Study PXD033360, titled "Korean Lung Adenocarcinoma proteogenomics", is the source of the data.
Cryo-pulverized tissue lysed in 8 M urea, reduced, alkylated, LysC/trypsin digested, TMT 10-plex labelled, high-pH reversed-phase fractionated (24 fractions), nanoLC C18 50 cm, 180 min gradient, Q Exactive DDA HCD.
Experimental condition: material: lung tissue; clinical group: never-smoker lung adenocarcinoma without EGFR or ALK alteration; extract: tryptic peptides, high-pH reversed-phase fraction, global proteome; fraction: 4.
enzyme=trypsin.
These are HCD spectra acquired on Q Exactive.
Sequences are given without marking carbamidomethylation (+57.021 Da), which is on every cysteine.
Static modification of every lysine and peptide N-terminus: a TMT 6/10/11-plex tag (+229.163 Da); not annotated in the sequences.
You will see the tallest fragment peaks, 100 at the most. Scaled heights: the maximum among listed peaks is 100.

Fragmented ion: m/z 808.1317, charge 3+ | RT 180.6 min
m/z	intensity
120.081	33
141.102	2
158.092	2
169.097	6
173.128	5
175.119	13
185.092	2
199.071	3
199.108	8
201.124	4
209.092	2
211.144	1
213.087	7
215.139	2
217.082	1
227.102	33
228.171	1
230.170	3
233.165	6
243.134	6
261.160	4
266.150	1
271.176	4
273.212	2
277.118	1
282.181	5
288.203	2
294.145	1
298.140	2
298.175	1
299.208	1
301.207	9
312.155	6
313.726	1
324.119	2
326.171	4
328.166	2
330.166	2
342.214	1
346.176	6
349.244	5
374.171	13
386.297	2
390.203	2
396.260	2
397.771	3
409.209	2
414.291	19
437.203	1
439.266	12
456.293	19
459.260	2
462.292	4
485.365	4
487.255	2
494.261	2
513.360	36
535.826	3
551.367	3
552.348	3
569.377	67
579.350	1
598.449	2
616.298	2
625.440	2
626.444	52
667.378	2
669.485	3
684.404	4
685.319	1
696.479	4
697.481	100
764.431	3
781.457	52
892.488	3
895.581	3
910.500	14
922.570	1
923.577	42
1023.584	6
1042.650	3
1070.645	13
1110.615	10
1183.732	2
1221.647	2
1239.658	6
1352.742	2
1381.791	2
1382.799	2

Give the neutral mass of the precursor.
2421.373 Da, i.e. (m/z − 1.00728) × 3.

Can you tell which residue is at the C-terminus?
R = arginine.

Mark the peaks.
y1+ +R (175.119) | y2+ +L (288.203) | y4+ +PA (456.293) | y5+ +L (569.377) | y6+ +D (684.404) | y7+ +P (781.457) | y8+ +E (910.500) | y9+ +L (1023.584) | y10+ +S (1110.615) | y11+ +E (1239.658) | y12+ +L (1352.742) | b1+ +A (301.207) | b2+ +L (414.291) | b3+ +V (513.360) | b4+ +L (626.444) | b5+ +A (697.481) | b7+ +PE (923.577) | b8+ +F (1070.645) | b9+ +L (1183.732) | y1-NH3+ (158.092) | y2-NH3+ (271.176) | y3-NH3+ (342.214) | y4-NH3+ (439.266) | y5-NH3+ (552.348) | y6-NH3+ (667.378) | y7-NH3+ (764.431) | y8-H2O+ (892.488) | y11-H2O+ (1221.647) | b11-H2O+ (1381.791) | a1+ (273.212) | a2+ (386.297) | a3+ (485.365) | a4+ (598.449) | a5+ (669.485) | a7+ (895.581) | a8+ (1042.650) | internal AP-CO (141.102) | internal AP (169.097) | internal SL-CO (173.128) | internal PD-CO (185.092) | internal ES-H2O (199.071) | internal PE-CO (199.108) | internal SL (201.124) | internal PE-H2O (209.092) | internal LP (211.144) | internal PD (213.087) | internal LE-CO (215.139) | internal ES (217.082) | internal PE (227.102) | internal FL-CO (233.165) | internal LE (243.134) | internal FL (261.160) | internal EF (277.118) | internal LAP (282.181) | internal APE (298.140) | internal LES-H2O (312.155) | internal PDL (326.171) | internal LES (330.166) | internal PEF (374.171) | internal EFL (390.203) | internal PEFL (487.255) | internal PDLPA (494.261) | internal PEFLE (616.298) | Imm-F (120.081) | intact tag (230.170) | b11-H2O+ isotope (1382.799)

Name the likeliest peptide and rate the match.
- ALVLAPEFLESLEPDLPALR - secure, 99%

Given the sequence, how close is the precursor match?
Theory gives m/z 808.1313; the error is then +0.4 ppm.

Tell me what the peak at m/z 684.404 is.
m/z 684.404 is identified as y6+, representing the last 6 residues (DLPALR), charge 1+.